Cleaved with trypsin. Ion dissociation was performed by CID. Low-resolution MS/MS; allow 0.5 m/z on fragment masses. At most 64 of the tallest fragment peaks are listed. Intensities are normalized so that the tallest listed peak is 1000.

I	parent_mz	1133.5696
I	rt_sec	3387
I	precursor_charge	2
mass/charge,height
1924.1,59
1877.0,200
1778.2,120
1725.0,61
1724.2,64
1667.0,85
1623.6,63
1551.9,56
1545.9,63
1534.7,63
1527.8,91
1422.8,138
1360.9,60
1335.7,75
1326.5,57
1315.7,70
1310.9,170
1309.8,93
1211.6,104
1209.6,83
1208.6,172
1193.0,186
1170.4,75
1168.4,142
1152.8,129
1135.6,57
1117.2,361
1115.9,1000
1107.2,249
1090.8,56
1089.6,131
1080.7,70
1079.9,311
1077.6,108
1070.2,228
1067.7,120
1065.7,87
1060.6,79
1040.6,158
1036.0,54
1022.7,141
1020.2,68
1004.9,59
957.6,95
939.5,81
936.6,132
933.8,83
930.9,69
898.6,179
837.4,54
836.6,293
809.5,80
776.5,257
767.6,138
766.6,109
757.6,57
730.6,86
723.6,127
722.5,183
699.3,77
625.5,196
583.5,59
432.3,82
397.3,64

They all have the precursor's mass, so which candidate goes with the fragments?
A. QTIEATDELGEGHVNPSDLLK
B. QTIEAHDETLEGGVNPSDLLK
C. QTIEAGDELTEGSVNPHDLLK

Option C: QTIEAGDELTEGSVNPHDLLK.

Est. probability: 90%
Explained peaks: 1079.9 [y10], 836.6 [y7], 776.5 [y14^2+], 1877.0 [b18-NH3], 625.5 [y5], 722.5 [y6], 1208.6 [y11], 1040.6 [b10-H2O], 1022.7 [y9], 767.6 [y14-H2O^2+], 1422.8 [y13], 957.6 [b9], 1309.8 [y12], 1527.8 [b15-NH3], 1667.0 [y15], 1209.6 [y11 M+1], 939.5 [b9-H2O], 1080.7 [y10 M+1], 1623.6 [b16-H2O], 1924.1 [y18], 583.5 [b6-NH3], 1551.9 [y14], 837.4 [y7 M+1]